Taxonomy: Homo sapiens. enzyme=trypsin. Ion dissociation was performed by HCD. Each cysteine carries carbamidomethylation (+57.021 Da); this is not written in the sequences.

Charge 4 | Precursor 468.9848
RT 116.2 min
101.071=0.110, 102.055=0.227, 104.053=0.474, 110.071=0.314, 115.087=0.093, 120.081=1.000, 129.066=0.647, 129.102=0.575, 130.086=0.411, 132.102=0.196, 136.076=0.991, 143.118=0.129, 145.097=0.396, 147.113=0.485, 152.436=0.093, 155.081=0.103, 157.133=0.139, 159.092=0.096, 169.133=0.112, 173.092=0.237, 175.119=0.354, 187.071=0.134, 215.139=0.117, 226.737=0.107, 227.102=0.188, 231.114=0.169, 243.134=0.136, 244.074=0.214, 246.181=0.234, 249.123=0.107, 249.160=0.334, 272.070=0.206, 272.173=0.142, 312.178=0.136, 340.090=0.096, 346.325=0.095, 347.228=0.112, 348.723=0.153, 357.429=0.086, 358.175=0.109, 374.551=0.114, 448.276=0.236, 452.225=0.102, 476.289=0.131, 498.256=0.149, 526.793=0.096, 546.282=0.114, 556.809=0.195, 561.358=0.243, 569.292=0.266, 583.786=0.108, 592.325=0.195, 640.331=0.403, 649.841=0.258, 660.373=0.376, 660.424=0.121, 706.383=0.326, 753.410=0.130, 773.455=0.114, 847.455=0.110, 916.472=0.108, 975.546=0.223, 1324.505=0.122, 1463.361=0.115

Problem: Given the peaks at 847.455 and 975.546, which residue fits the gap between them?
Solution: The gap is 128.091, which matches lysine (K), residue mass 128.095.

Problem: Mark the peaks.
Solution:
- 102.055: a1
- 104.053: immonium M
- 110.071: immonium H
- 129.102: y1-H2O
- 130.086: y1-NH3
- 147.113: y1
- 246.181: y2
- 272.070: b2-H2O
- 452.225: int(DAHK)
- 476.289: y4
- 556.809: y9^2
- 592.325: y10^2
- 649.841: y11^2
- 706.383: y12^2
- 847.455: y7
- 975.546: y8

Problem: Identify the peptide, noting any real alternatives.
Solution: ECTALDAHKELEMVVK
Conf.: near certain, 99%
Runners-up: nothing close
Further peaks fit a co-eluting peptide: MGDADYLAAWHR [z=3] - y1 175.119, y2 312.178, y3 498.256, y4 569.292, y5 640.331, y6 753.410, y7 916.472